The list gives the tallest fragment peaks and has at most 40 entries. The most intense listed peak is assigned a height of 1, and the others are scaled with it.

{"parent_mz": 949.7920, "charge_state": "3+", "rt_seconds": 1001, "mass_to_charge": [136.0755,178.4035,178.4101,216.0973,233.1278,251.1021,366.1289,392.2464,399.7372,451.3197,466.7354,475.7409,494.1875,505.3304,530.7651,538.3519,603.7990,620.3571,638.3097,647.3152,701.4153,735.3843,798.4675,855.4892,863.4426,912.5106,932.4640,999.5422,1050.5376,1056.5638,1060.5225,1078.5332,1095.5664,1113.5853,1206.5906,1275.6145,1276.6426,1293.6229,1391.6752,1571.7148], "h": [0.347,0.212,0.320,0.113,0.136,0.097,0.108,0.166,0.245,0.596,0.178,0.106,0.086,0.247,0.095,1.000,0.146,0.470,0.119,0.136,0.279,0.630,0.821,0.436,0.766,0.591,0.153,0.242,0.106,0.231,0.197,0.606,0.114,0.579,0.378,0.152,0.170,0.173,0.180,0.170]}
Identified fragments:
y1	451.3197
y2	538.3519
y3	701.4153
y4	798.4675
y4^2+	399.7372
y5	855.4892
y6	912.5106
y7	999.5422
y8	1056.5638
y9	1113.5853
y10	1276.6426
y11	1391.6752
b1	392.2464
b2	505.3304
b3	620.3571
b4	735.3843
b5	863.4426
b7	1078.5332
b8	1206.5906
b9	1293.6229
b11	1571.7148
y9-18	1095.5664
b6-18	932.4640
b7-18	1060.5225
b9-18	1275.6145
a7	1050.5376
int QS	216.0973
int SY	251.1021
int SYD	366.1289
int QSYD	494.1875
immonium Y	136.0755
Possible identities: {"(tmtpro)-SIDDQSQQSYDYGGSGGPYSK(tmtpro)": 0.99}
PTMs: a TMTpro tag on the N-terminus and a TMTpro tag on K21; Elemental formula: C110[13C]14H185N27[15N]4O45; Precursor error: +1.7 ppm; Cleavages seen: 19 of 20; Protein: Protein YIPF5 (YIPF5, Q969M3); Taxon: Homo sapiens; Neutral mass: 2846.354 Da; Termini: one end was not made by the enzyme; Order not shown by the fragments: S6-Q7

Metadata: The sample originates from Homo sapiens. Protease: trypsin. Run on Orbitrap Fusion Lumos, fragmented with HCD.